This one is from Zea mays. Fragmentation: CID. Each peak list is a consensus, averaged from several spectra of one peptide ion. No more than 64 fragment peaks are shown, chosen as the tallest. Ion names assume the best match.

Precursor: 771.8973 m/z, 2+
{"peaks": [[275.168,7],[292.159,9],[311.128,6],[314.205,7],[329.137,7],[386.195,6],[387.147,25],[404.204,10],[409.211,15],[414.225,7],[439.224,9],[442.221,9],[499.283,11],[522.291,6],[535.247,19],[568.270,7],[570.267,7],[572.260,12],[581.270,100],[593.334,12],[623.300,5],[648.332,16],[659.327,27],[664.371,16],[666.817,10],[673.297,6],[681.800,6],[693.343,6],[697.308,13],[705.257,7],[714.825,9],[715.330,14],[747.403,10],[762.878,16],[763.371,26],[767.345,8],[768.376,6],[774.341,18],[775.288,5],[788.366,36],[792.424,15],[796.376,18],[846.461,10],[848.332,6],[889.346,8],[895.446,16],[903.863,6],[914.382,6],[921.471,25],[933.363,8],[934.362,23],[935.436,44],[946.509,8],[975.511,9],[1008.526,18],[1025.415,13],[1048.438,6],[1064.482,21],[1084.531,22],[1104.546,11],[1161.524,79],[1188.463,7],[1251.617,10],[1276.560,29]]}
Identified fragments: 275.168 y2, 404.204 y3, 535.247 y4, 648.332 y5, 747.403 y6, 846.461 y7, 975.511 y8, 1104.546 y9, 1251.617 y10, 292.159 b2, 439.224 b3, 568.270 b4, 697.308 b5, 796.376 b6, 895.446 b7, 1008.526 b8, 386.195 y3-H2O, 768.376 a6, 762.878 parent-H2O++, 763.371 parent-NH3++
Top candidate: KYFEEVVLMEQK
Conf.: 99%
PTMs: none
Cleavages seen: 9 of 11
Protein: Elongation factor Ts, mitochondrial (EFTS, B4FHF0)